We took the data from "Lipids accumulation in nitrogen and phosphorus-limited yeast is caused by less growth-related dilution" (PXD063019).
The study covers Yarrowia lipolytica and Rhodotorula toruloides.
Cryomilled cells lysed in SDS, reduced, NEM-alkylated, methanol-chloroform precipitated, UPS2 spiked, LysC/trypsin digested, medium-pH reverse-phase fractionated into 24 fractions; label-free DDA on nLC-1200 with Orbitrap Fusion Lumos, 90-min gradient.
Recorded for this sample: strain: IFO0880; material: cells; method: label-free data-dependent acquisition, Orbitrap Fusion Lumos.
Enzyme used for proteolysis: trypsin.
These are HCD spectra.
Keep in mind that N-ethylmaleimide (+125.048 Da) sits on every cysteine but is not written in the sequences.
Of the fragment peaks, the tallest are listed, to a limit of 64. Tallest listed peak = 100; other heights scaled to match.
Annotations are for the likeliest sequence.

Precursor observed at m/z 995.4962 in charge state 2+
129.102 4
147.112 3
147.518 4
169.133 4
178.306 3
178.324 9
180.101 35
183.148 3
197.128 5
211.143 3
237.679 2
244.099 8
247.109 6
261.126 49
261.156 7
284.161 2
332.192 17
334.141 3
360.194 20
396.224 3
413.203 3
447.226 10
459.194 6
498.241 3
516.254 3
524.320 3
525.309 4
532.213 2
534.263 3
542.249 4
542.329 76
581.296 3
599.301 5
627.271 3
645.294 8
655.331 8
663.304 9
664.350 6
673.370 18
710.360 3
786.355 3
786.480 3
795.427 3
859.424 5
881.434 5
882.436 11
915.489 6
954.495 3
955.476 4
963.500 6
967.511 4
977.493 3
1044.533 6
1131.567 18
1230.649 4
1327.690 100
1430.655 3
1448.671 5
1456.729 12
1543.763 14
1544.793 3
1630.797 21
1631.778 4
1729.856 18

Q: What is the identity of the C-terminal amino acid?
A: K, that is, lysine.

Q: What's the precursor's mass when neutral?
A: With 1.00728 as the proton mass, (m/z − 1.00728) × 2 = 1988.978 Da.

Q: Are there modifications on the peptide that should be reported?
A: Yes. Modification(s): oxidation on M2.

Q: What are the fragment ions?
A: y1-H2O 129.102 | y1 147.112 | internal PI-CO 183.148 | b2-CH4SO 197.128 | internal PI 211.143 | internal M[Oxidation]V 247.109 | b2 261.126 | y2 261.156 | internal PVS 284.161 | y3 332.192 | internal M[Oxidation]VS 334.141 | b3 360.194 | internal PIAN 396.224 | internal SEPV 413.203 | b4 447.226 | b5-H2O 516.254 | y5-NH3 525.309 | b5 534.263 | internal PVSEE 542.249 | y5 542.329 | b6-CH4SO 599.301 | b6-H2O 645.294 | internal PVSEEL 655.331 | b6 663.304 | y12(2+) 664.350 | y6 673.370 | b8-CH4SO 795.427 | b8 859.424 | y8 915.489 | p-CH4SO(2+) 963.500 | y9 1044.533 | y10 1131.567 | y11 1230.649 | y12 1327.690 | b13-H2O 1430.655 | b13 1448.671 | y13 1456.729 | y14 1543.763 | y15 1630.797 | b16 1729.856

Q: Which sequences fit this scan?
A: {"LM[Oxidation]VSSEPVSEELMPIANK": "99%"}